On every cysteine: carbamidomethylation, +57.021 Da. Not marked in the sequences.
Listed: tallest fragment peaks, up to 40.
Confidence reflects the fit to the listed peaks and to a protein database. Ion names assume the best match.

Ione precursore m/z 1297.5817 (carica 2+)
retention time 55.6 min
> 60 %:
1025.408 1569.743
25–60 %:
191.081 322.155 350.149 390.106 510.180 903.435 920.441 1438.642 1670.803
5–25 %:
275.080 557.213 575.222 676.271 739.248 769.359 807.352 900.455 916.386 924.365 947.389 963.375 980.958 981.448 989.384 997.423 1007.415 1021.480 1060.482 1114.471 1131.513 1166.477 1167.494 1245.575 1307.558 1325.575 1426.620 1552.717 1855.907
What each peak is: 900.46 [y8] | 1060.48 [y9 +C] | 1131.51 [y10 +A] | 1245.58 [y11 +N] | 1569.74 [y15] | 1670.80 [y16 +T] | 1855.91 [y18 +GK] | 350.15 [b2 +YW] | 510.18 [b3 +C] | 739.25 [b5 +ND] | 924.37 [b7 +GK] | 1025.41 [b8 +T] | 916.39 [b16(2+)] | 1552.72 [y15-NH3] | 1007.42 [b8-H2O] | 1166.48 [b21-H2O(2+)] | 322.16 [a2] | 997.42 [a8] | 275.08 [CN internal] | 390.11 [CND internal]
Potential peptides:
#1 YWCNDGKTPGAVNACHLSCSALL (90%)
Mods: only the fixed ones; Chemical formula: C110H168N32O35S3; Intensity explained: 61%; Cleavages seen: 10 of 22; Species: Homo sapiens; Residues whose order the peaks leave open: Y1-W2, N4-D5, G6-K7, P9-V12, L17-L23

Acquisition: The sample was taken from Homo sapiens. Conditions of this sample: clinical group: rheumatoid arthritis; material: CD14+ monocytes; treatment: tocilizumab; time: 4 months; method: LC-MS/MS Q Exactive. Fragmentation method: HCD.